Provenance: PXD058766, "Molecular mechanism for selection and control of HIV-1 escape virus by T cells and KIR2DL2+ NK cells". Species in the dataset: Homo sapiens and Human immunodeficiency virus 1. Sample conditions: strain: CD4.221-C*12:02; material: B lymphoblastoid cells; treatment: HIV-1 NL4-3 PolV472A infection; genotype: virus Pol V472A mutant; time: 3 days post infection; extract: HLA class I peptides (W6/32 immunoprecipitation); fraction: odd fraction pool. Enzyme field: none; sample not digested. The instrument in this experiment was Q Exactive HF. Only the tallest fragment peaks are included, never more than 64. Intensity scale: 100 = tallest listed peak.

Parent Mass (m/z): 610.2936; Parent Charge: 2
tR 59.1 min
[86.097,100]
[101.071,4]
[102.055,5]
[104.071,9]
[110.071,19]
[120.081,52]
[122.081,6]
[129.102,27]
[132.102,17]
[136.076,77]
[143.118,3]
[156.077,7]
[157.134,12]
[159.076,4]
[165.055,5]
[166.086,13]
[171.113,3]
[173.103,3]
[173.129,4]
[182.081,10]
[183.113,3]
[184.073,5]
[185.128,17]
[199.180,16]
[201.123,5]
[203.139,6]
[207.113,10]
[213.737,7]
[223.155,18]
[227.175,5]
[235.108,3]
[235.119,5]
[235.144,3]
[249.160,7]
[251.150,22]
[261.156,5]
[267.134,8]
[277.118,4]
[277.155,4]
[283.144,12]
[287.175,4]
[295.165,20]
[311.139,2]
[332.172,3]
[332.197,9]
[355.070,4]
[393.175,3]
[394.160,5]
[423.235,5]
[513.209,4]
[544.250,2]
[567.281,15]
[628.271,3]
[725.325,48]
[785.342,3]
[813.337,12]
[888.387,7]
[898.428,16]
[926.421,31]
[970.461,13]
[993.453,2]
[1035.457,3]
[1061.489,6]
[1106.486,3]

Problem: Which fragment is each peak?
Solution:
* 182.081 = y(1)
* 394.160 = y(3)
* 628.271 = y(5)
* 725.325 = y(6)
* 888.387 = y(7)
* 1035.457 = y(8)
* 1106.486 = y(9)
* 185.128 = b(2)
* 332.197 = b(3)
* 513.209 = y(4)-18
* 157.134 = a(2)
* 235.119 = internal-PH
* 283.144 = internal-FY-28
* 311.139 = internal-FY
* 332.172 = internal-PPH
* 544.250 = internal-PPHPD
* 86.097 = imm L/I
* 110.071 = imm H
* 120.081 = imm F
* 136.076 = imm Y

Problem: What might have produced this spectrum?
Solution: LAFYPPHPDY (confidence 0.99)